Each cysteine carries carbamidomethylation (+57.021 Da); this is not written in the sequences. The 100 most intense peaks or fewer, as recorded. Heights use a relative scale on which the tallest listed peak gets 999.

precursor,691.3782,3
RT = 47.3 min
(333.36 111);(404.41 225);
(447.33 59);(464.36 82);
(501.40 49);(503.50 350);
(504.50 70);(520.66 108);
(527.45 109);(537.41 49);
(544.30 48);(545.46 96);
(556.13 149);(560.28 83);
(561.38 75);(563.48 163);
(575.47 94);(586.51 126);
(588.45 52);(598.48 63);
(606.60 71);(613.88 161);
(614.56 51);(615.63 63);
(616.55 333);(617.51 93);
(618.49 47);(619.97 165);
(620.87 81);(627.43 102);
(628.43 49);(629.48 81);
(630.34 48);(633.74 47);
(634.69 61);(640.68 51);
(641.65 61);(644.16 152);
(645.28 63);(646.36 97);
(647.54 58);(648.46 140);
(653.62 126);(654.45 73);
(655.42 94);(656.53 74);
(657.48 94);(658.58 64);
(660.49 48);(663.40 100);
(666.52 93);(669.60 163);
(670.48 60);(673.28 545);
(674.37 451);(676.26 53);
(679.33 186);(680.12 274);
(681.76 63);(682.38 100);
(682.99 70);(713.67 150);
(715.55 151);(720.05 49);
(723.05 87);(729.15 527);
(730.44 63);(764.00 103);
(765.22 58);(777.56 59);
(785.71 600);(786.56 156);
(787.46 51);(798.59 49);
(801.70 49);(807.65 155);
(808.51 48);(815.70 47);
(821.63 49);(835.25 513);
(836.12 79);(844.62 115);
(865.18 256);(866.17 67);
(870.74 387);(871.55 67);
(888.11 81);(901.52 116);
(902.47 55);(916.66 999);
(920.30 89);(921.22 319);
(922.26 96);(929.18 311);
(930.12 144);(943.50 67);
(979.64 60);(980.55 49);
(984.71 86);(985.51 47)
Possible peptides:
#1 TKEKVDEIEVDAVLVATGR (confidence 99%)
PTMs: none
From protein: Dihydrolipoyl dehydrogenase (CHLRE_01g016514v5, A0A2K3E5S1)
Position in protein: 345-363
Species: Chlamydomonas reinhardtii
Ions assigned:
y3 333.36
y4 404.41
y5 503.50
y6 616.55
y7 715.55
b5 586.51
b11^2 644.16
b13^2 729.15
b14^2 785.71
b15^2 835.25
b16^2 870.74
b17^2 921.22
y6-H2O 598.48
y5 iso1 504.50
y6 iso1 617.51

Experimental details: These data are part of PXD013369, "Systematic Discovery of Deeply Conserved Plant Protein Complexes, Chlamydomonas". The sample analysed here came from Chlamydomonas reinhardtii. Sample conditions: run type: fraction series; material: whole cells; fraction: 50. Proteins were cut into peptides with trypsin. Fragmentation was carried out by CID. Low-resolution MS/MS; allow 0.5 m/z on fragment masses.